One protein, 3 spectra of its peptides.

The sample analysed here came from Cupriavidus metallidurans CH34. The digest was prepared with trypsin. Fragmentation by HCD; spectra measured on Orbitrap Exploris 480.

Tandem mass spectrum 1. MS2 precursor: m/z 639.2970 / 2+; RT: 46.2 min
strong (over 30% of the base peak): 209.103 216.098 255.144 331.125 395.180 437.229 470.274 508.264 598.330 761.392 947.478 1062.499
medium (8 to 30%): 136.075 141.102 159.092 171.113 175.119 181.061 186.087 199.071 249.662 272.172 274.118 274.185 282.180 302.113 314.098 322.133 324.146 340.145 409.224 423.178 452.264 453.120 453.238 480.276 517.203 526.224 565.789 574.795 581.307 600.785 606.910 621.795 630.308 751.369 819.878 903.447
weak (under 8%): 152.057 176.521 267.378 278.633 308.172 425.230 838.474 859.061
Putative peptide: SQDWYQPTPR [very high, 99%]
Ions assigned:
y8	1062.50
y6	761.39
y4	470.27
b2	216.10
b3	331.13
y7	947.48
y5	598.33
y2-NH3	255.14
y1	175.12
b3-NH3	314.10
y2	272.17
Imm-Y	136.08
Imm-W	159.09
y5-NH3	581.31
internal DW	302.11
internal DW-CO	274.12
y4-H2O	452.26
b2-NH3	199.07
b4	517.20

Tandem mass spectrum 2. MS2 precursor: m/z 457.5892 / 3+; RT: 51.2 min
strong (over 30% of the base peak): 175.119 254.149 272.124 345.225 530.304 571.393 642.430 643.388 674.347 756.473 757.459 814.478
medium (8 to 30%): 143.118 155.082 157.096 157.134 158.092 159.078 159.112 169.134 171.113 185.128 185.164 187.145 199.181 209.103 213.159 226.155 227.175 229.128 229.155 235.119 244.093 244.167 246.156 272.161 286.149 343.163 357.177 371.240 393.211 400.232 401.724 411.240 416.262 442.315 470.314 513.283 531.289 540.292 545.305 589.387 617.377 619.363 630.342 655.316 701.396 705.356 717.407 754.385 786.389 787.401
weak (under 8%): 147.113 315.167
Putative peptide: RTLVFVDEVHR [very high, 99%]
Ions assigned:
y1	175.12
y5	655.32
b4	470.31
b5	617.38
a5	589.39
y1-NH3	158.09
y4	540.29
b3	371.24
a4	442.32
y6	754.39
Apparently also in the isolation window: VGDALIVAR, 2+, precursor 457.28. Ions: b2 157.10, y2 246.16, b3 272.12, b4 343.16, y3 345.23, y5 571.39, y6 642.43, y7 757.46, y8 814.48

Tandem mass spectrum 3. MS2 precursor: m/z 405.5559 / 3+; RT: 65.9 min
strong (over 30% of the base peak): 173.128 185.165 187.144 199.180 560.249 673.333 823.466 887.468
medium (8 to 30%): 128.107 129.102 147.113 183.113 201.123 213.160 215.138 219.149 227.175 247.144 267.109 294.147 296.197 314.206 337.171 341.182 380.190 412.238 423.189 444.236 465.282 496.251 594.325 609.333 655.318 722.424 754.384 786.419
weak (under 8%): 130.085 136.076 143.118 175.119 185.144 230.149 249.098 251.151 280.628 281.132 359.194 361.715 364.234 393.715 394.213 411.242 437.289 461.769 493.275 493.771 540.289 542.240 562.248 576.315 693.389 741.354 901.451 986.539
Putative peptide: TLVFVDEVHR [very high, 99%]
Ions assigned:
a2	187.14
b2	215.14
y5	655.32
b3-H2O	296.20
b3	314.21
y6	754.38
y3-NH3	394.21
y1	175.12
y4	540.29
y7	901.45
y3	411.24
Apparently also in the isolation window: ILVTLLHEM(+15.99)K, 3+, precursor 404.91. Ions: y1 147.11, b2 227.18, y2 294.15, y3 423.19, y4 560.25, y5 673.33, y6 786.42, y7 887.47, y8 986.54

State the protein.
Replication-associated recombination protein A (ycaJ, Q1LQJ6).

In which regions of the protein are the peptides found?
RTLVFVDEVHR (108-118), TLVFVDEVHR (109-118), SQDWYQPTPR (405-414).

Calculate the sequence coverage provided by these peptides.
5% (21 of 445 residues).